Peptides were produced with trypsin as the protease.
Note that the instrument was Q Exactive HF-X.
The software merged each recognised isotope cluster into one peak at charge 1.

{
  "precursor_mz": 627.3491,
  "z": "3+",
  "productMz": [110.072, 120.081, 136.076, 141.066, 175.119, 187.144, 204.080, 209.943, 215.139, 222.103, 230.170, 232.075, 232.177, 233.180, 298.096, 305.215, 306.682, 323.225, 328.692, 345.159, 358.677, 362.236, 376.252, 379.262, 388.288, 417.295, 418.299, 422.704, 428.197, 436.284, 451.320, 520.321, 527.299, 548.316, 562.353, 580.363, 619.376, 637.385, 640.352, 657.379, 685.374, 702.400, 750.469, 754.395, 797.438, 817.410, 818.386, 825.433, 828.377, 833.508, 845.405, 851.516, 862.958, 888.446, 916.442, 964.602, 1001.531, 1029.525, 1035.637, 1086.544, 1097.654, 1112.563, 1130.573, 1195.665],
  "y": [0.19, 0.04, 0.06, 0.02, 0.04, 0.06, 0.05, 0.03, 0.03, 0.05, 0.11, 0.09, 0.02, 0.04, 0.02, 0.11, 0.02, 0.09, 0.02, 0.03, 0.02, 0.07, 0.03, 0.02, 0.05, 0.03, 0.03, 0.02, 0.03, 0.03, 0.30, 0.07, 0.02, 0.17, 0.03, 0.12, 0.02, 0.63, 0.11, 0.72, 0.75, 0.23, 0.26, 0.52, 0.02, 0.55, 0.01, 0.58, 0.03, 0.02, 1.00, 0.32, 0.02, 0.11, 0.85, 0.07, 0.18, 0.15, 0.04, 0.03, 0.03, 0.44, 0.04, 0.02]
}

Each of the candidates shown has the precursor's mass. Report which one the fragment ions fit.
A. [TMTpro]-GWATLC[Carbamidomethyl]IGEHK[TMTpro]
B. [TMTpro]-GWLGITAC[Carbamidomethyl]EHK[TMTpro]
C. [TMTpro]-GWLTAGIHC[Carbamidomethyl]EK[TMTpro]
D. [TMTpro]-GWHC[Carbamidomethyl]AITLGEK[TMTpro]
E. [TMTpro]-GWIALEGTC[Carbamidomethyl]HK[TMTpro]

Result: D, [TMTpro]-GWHC[Carbamidomethyl]AITLGEK[TMTpro].

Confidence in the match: very high
Fragment ions: 845.405 = b4+, 916.442 = b5+, 685.374 = b3+, 657.379 = a3+, 637.385 = y3+, 817.410 = a4+, 1112.563 = b7-H2O+, 851.516 = y5+, 451.320 = y1+, 750.469 = y4+, 110.072 = Imm-H, 1001.531 = a6+, 548.316 = b2+, 1029.525 = b6+, 580.363 = y2+, 305.215 = intact tag, 888.446 = a5+, 232.075 = internal-C[Carbamidomethyl]A, 362.236 = b1+, 964.602 = y6+, 520.321 = a2+, 187.144 = internal-IT-CO, 204.080 = internal-C[Carbamidomethyl]A-CO, 1035.637 = y7+, 1130.573 = b7+, 562.353 = y2-H2O+, 215.139 = internal-IT, 345.159 = internal-C[Carbamidomethyl]AI, 833.508 = y5-H2O+, 298.096 = internal-HC[Carbamidomethyl], 1195.665 = y8+, 619.376 = y3-H2O+